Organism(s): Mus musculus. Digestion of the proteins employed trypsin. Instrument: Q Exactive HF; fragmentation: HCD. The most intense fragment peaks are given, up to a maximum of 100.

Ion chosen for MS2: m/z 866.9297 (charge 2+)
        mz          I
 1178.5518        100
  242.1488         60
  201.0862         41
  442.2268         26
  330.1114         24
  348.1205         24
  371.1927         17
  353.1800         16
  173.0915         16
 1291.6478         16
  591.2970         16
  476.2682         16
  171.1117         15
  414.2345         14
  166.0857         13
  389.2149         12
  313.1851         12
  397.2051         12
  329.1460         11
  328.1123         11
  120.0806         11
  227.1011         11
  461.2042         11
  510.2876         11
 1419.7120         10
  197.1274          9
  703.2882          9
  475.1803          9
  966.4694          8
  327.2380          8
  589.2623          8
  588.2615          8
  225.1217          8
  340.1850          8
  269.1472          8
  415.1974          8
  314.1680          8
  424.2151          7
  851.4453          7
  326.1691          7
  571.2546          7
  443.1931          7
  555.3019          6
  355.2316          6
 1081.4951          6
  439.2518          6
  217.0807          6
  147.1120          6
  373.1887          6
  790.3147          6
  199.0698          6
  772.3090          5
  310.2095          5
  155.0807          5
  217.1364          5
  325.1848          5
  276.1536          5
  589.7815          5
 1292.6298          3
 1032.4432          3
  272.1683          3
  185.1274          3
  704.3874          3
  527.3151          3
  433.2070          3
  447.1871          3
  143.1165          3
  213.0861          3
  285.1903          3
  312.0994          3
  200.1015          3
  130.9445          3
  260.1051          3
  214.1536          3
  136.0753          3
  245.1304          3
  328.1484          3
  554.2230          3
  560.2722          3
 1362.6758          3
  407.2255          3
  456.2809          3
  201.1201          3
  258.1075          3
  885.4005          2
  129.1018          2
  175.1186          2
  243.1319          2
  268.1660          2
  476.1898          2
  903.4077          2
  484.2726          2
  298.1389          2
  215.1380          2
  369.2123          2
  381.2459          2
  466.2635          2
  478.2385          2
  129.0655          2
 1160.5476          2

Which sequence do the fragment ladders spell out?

Converting the precursor at m/z 866.9297 (2+) to neutral mass gives 1731.845 Da.

y series from the C-terminal end, starting value H2O + H+ (19.018):
y1 147.1120: +128.0942 = K
y2 276.1536: +129.0416 = E
y4 476.2682: +200.1146 = a gap that may be L/I + S, or T + V (this step gives no order)
y5 591.2970: +115.0288 = D
y6 704.3874: +113.0904 = L/I
y7 851.4453: +147.0579 = F
y8 966.4694: +115.0241 = D
y9 1081.4951: +115.0257 = D
y10 1178.5518: +97.0567 = P
y11 1291.6478: +113.0960 = L/I
y12 1362.6758: +71.0280 = A
y13 1419.7120: +57.0362 = G
Subtract the last y ion from the whole peptide (MH+): 313.14 = an unresolved gap

b ladder, starting at 1.007 for a proton, read from the N-terminus:
b2 201.0862: +200.0789 = a gap that may be A + E (this step gives no order)
b3 314.1680: +113.0818 = L/I
b4 371.1927: +57.0247 = G
b5 442.2268: +71.0341 = A

What the steps support is <gap 200.0789>LGALPDDFLD<gap 200.1146>EK; they leave the rest open. Read L as L or I.

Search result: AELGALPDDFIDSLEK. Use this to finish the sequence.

AE accounts for the 200.0789 gap (calc. 200.080).
SL accounts for the 200.1146 gap (calc. 200.116).
Total: 1731.857 Da calculated, 1731.845 Da from the precursor.

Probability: 0.99
Explained peaks:
ion	m/z
imm. F	120.0806
GA internal	129.0655
y1-H2O	129.1018
LG-CO internal	143.1165
y1	147.1120
LG internal	171.1117
a2	173.0915
AL internal	185.1274
b2	201.0862
PD internal	213.0861
EL-CO internal	215.1380
EL-H2O internal	225.1217
LGA internal	242.1488
EL internal	243.1319
y2	276.1536
b3	314.1680
LPD internal	326.1691
PDD internal	328.1123
b4-H2O	353.1800
LGAL internal	355.2316
b4	371.1927
ALPD internal	397.2051
a5	414.2345
b5-H2O	424.2151
b5	442.2268
PDDF internal	475.1803
y4	476.2682
PDDFI internal	588.2615
y10(2+)	589.7815
y5	591.2970
PDDFID internal	703.2882
y6	704.3874
y7	851.4453
y8	966.4694
y9	1081.4951
y10-H2O	1160.5476
y10	1178.5518
y11	1291.6478
y12	1362.6758
y13	1419.7120